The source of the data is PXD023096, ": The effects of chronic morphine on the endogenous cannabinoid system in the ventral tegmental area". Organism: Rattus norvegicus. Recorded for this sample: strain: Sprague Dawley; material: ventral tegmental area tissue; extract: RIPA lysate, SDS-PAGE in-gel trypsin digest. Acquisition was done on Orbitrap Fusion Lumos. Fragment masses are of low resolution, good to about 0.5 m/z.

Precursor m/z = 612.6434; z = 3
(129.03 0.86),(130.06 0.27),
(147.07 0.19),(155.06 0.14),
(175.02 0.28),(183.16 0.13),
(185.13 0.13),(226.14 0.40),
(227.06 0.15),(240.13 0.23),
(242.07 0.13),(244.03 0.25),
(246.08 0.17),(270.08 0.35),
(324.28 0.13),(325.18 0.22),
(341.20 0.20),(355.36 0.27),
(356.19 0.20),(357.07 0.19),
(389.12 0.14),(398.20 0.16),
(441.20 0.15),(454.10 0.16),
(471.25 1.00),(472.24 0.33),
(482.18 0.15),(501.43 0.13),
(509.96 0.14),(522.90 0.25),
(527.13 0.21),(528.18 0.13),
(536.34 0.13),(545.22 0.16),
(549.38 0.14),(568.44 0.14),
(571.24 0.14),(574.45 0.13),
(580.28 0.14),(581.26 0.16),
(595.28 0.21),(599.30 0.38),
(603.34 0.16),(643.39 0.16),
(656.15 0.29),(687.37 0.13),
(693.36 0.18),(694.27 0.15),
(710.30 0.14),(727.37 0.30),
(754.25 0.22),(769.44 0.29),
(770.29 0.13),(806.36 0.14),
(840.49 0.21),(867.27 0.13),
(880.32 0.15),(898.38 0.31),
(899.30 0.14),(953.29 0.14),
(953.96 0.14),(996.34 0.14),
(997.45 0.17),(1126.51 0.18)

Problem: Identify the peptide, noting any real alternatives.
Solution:
1. KAES(+79.97)EELEIQKPQVK (0.99)

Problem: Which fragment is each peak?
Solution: 471.25 y(4) | 129.03 y(1)-H2O | 599.30 y(5) | 472.24 y(4) isotope | 898.38 b(8)-H3PO4 | 727.37 y(6) | 656.15 b(6)-H3PO4 | 754.25 b(6) | 527.13 b(5)-H3PO4 | 840.49 y(7) | 147.07 y(1) | 246.08 y(2) | 398.20 b(4)-H3PO4 | 996.34 b(8) | 580.28 p-H3PO4^3 | 899.30 b(8)-H3PO4 isotope | 867.27 b(7)